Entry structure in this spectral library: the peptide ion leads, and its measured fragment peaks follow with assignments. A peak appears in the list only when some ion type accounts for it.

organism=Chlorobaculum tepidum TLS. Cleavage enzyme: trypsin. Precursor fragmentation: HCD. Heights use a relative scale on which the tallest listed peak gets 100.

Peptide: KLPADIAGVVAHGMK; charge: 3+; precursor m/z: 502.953
195.087 6.4% [int. HG];
224.176 10.8% [b2-H2O+];
228.134 9.0% [int. AGV];
242.186 13.9% [b2+];
278.150 50.0% [y2+];
284.124 100.0% [int. PAD];
321.673 8.8% [y6++];
335.175 25.8% [y3+];
365.193 8.8% [int. VAHG];
397.208 39.5% [int. LPAD];
399.719 7.1% [y8++];
468.245 17.7% [int. PADIA];
472.233 46.5% [y4+];
525.265 9.5% [int. PADIAG];
525.304 38.8% [b5+];
543.271 60.3% [y5+];
610.392 7.6% [a6+];
621.363 11.2% [b6-NH3+];
624.333 20.4% [y13-H2O++];
633.337 27.9% [y13++];
638.388 25.9% [b6+];
642.340 71.0% [y6+];
741.409 17.0% [y7+];
766.446 25.7% [b8+];
798.429 76.1% [y8+];
865.515 8.6% [b9+];
869.467 76.7% [y9+];
982.549 10.5% [y10+];
1097.581 19.0% [y11+];
1168.613 10.8% [y12+]
Probability correct: 0.99

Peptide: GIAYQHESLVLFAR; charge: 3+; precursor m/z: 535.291
207.113 25.4% [int. AY-CO];
229.129 14.8% [y2-NH3+];
235.108 11.3% [int. AY];
242.150 11.9% [b3+];
246.156 18.8% [y2+];
249.098 21.9% [int. HE-H2O];
267.109 16.2% [int. HE];
393.225 40.1% [y3+];
500.226 7.5% [int. AYQH];
506.308 84.5% [y4+];
591.325 29.2% [y10-H2O++];
591.822 32.4% [y10-NH3++];
605.377 56.1% [y5+];
681.862 8.2% [y11++];
717.380 57.4% [y12++];
718.461 21.2% [y6+];
805.493 100.0% [y7+];
886.408 8.5% [b8+];
916.527 18.7% [y8-H2O+];
934.535 94.0% [y8+];
981.475 7.1% [b9-H2O+];
999.494 14.6% [b9+];
1071.594 77.7% [y9+];
1199.649 9.3% [y10+]
Probability correct: 0.99